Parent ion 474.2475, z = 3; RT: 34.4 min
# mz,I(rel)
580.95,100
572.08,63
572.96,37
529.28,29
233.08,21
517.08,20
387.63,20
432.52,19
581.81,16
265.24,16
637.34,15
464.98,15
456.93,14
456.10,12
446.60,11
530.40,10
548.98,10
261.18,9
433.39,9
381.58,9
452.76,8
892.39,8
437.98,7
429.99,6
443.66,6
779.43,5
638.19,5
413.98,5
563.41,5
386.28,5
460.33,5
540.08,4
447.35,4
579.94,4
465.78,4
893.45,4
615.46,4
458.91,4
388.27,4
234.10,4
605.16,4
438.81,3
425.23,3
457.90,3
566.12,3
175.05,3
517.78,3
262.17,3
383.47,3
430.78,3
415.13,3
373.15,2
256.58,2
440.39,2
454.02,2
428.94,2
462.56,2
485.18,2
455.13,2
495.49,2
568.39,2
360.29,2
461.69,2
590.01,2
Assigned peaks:
| m/z | ion |
|---|---|
| 175.05 | y1 |
| 529.28 | y4 |
| 265.24 | y4²⁺ |
| 517.08 | y8²⁺ |
| 580.95 | y9²⁺ |
| 387.63 | y9³⁺ |
| 637.34 | y10²⁺ |
| 261.18 | b2 |
| 779.43 | b6 |
| 892.39 | b7 |
| 446.60 | b7²⁺ |
| 572.08 | y9-H2O²⁺ |
| 233.08 | a2 |
| 530.40 | y4 13C |
| 893.45 | b7 13C |
Proposed peptides:
- FLQM[Oxidation]DKLPQER (99%)
Mods: oxidation on M4
Error: +1.9 ppm
Source protein: DNA-directed RNA polymerase subunit beta (rpoB, A0A4Q0T5U3)
Measured neutral mass: 1419.721 Da
Stretches of unproven order: M4-K6, P8-E10

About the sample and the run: The sample under study is from Granulicella sp. The study tests how manganese, the trace element that best enhanced growth, changes the cytosolic proteome of two Acidobacteria strains (Granulicella sp. 5B5 and WH15) isolated from decaying wood. Cultures grown in PSYL5 medium with MnCl2 or without trace elements were harvested at day 4 in triplicate, and protein lanes were cut into gel slices for LC-MS/MS. Experimental condition: strain: WH15; genome: CP042596; material: cells (cytosolic protein extract); time: day 4 of growth; medium: PSYL5 medium. Enzyme: trypsin. Precursors were fragmented using CID; instrument: LTQ Orbitrap Velos. Expect fragment mass errors of up to 0.5 m/z.